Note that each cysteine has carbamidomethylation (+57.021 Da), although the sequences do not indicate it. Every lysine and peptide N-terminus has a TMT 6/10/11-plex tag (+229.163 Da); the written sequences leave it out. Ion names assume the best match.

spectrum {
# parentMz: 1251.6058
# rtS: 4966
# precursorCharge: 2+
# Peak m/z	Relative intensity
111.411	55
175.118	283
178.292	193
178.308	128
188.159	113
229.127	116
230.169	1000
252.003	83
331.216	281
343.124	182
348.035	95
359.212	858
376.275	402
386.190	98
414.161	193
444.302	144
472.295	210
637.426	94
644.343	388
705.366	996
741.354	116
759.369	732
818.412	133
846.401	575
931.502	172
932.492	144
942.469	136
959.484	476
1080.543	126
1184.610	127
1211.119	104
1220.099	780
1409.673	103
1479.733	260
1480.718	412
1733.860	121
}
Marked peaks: y1 (175.12); b1 (359.21); b2 (472.30); b4 (644.34); b5 (759.37); b6 (846.40); b7 (959.48); y6-CH4SO (705.37); y9-CH4SO (1080.54); b5-H2O (741.35); a1 (331.22); a2 (444.30); tag ion (230.17)
Peptide: ELGDDSLPSSQFLDGM(ox)NYLR
Chance of being right: 0.90
Alternatives: none in contention
Modified residues: oxidation on M16
Theoretical neutral mass: 2501.1947 Da
Mass error: +0.9 ppm
Bond coverage: 7 of 19
Measured neutral mass: 2501.197 Da

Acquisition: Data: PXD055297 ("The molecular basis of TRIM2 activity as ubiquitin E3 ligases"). The study covers Homo sapiens and Mus musculus. Sample details: method: TMT isobaric labelling, high pH reversed-phase fractionation, nanoLC-MS/MS DDA; fraction: fraction 11. Enzyme used for proteolysis: trypsin. Acquired with HCD fragmentation.